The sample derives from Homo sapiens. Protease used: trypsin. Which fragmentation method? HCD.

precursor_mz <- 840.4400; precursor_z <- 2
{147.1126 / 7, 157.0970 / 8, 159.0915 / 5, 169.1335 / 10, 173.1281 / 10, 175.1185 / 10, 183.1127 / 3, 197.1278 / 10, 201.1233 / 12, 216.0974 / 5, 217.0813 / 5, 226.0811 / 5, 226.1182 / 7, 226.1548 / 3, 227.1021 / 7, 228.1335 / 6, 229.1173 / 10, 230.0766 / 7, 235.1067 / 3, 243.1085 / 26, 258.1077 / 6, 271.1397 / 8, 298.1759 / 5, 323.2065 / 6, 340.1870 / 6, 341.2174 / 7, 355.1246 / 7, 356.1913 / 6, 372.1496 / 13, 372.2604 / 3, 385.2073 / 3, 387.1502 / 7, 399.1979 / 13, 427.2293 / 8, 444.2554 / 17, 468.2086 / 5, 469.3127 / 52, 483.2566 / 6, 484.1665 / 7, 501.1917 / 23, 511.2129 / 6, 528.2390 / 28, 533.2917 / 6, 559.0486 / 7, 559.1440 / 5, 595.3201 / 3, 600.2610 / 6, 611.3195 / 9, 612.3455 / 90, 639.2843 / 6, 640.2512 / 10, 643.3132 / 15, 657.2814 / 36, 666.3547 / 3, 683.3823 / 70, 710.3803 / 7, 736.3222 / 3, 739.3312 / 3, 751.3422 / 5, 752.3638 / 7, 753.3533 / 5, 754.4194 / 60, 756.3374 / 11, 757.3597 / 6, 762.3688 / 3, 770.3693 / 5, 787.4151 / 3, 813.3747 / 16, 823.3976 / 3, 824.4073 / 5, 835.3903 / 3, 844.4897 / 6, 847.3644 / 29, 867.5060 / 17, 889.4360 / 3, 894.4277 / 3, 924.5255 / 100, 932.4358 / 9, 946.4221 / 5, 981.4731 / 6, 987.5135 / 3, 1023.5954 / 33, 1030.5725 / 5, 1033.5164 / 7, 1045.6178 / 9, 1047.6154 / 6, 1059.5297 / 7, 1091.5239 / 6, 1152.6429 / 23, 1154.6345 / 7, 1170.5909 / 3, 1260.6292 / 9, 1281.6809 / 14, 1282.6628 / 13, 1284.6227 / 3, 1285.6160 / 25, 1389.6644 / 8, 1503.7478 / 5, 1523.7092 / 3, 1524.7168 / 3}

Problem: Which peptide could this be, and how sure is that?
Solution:
1. [Carbamyl]-INQEEVGLAAPAPTAR (99%)

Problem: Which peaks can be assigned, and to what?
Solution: 157.0970 [b1], 175.1185 [y1], 201.1233 [int(EV-CO)], 229.1173 [int(EV)], 243.1085 [int(NQ)], 258.1077 [int(QE)], 271.1397 [b2], 341.2174 [int(VGLA)], 372.1496 [int(NQE)], 387.1502 [int(QEE)], 399.1979 [b3], 427.2293 [y4-NH3], 444.2554 [y4], 501.1917 [int(NQEE)], 511.2129 [b4-NH3], 528.2390 [b4], 595.3201 [y6-NH3], 612.3455 [y6], 640.2512 [b5-NH3], 657.2814 [b5], 666.3547 [y7-NH3], 683.3823 [y7], 739.3312 [b6-NH3], 754.4194 [y8], 813.3747 [b7], 867.5060 [y9], 924.5255 [y10], 1023.5954 [y11], 1152.6429 [y12], 1281.6809 [y13]

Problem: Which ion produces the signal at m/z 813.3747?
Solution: m/z 813.3747 is assigned as b7, that is, the first 7 residues (INQEEVG), charge 1+.

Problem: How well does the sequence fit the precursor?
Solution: m/z (calc) = 840.4392; error = +1.0 ppm.

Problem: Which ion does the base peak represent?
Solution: You are looking at y10 at m/z 924.5255, which corresponds to the last 10 residues (GLAAPAPTAR), charge 1+.